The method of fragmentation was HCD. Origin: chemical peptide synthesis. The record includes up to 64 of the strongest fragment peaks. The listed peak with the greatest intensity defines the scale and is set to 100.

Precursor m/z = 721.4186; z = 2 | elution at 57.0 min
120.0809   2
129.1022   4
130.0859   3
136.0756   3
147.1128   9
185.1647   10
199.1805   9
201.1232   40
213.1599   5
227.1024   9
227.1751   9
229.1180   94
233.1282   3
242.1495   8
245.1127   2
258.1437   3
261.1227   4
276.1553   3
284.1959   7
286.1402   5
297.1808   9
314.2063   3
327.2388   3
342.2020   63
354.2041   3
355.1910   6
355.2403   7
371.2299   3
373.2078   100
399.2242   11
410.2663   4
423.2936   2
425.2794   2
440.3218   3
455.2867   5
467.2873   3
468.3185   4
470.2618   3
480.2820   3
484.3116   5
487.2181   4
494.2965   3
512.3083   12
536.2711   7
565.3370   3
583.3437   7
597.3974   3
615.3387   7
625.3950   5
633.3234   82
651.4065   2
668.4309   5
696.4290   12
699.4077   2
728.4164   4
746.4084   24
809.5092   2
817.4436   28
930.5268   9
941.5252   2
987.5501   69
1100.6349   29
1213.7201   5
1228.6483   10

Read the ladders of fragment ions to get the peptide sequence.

The neutral mass is 1440.823 Da for the 2+ precursor at m/z 721.4186.

Starting from water plus a proton (19.018), the y series reads from the C-terminus:
y1 147.1128: +128.0950 = K
y2 276.1553: +129.0425 = E
y3 373.2078: +97.0525 = P
y4 536.2711: +163.0633 = Y
y5 633.3234: +97.0523 = P
y6 746.4084: +113.0850 = L/I
y7 817.4436: +71.0352 = A
y8 930.5268: +113.0832 = L/I
y9 987.5501: +57.0233 = G
y10 1100.6349: +113.0848 = L/I
y11 1213.7201: +113.0852 = L/I
From the end of the y ladder to the whole peptide (MH+): 228.11 = perhaps D + L/I, or E + V, or M + P (order unknown)

In the b series, reading runs from the N-terminus and begins at a proton (1.007):
b2 229.1180: +228.1107 = perhaps D + L/I, or E + V, or M + P (order unknown)
b3 342.2020: +113.0840 = L/I
b4 455.2867: +113.0847 = L/I
b5 512.3083: +57.0216 = G
b6 625.3950: +113.0867 = L/I
b7 696.4290: +71.0340 = A
b8 809.5092: +113.0802 = L/I

Partial sequence: (228.1107 Da)LLGLALPYPEK. Mass does not tell L from I, so L stands for either.

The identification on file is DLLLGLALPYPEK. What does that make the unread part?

Gap 228.1107 -> DL (228.111)
Whole peptide: calculated 1440.823 Da, measured 1440.823.

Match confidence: 0.99
Matched peaks:
- y1-H2O, 129.10
- y1-NH3, 130.09
- immonium Y, 136.08
- y1, 147.11
- internal LL-CO, 199.18
- a2, 201.12
- internal PE, 227.10
- internal LL, 227.18
- b2, 229.12
- internal PY-CO, 233.13
- internal GLA, 242.15
- y2-H2O, 258.14
- internal PY, 261.12
- y2, 276.16
- internal LLG, 284.20
- a3, 314.21
- b3, 342.20
- y3, 373.21
- b4, 455.29
- a5, 484.31
- internal PYPE, 487.22
- b5-H2O, 494.30
- b5, 512.31
- y4, 536.27
- a6, 597.40
- b6, 625.40
- y5, 633.32
- a7, 668.43
- b7, 696.43
- y6, 746.41
- b8, 809.51
- y7, 817.44
- y8, 930.53
- y9, 987.55
- y10, 1100.63
- y11, 1213.72